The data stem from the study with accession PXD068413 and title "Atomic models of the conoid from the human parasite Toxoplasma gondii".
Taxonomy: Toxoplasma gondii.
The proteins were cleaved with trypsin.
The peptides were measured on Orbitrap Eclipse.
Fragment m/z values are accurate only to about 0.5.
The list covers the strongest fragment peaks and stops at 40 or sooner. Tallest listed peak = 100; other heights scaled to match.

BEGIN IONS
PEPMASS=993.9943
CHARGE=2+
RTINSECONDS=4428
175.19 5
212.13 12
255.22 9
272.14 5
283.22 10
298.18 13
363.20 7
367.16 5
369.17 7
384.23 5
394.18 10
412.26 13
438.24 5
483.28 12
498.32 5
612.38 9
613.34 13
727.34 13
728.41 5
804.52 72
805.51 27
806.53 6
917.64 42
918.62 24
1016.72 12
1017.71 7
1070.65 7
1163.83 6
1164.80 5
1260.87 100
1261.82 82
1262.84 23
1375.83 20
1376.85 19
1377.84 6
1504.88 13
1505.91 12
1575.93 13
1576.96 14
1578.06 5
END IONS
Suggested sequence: GGPAEAEDPFVLPSSAVSTR
P(correct): 99%
Chemical formula: C86H135N23O31; Theoretical neutral mass: 1985.9694 Da; Error: +2.3 ppm; Protein: Zinc finger protein (TGME49_201220, A0A125YV87); Order not fixed by the main ion series: G1-P3, P13-V17, S18-T19
Fragment annotation:
175.19	y1
212.13	b3
255.22	a4
283.22	b4
363.20	y3
384.23	a5
394.18	b5-H2O
412.26	b5
483.28	b6
612.38	b7
727.34	b8
728.41	b8 isotope
804.52	y8
805.51	y8 isotope
917.64	y9
918.62	y9 isotope
1016.72	y10
1017.71	y10 isotope
1070.65	b11
1163.83	y11
1164.80	y11 isotope
1260.87	y12
1261.82	y12 isotope
1375.83	y13
1376.85	y13 isotope
1504.88	y14
1505.91	y14 isotope
1575.93	y15
1576.96	y15 isotope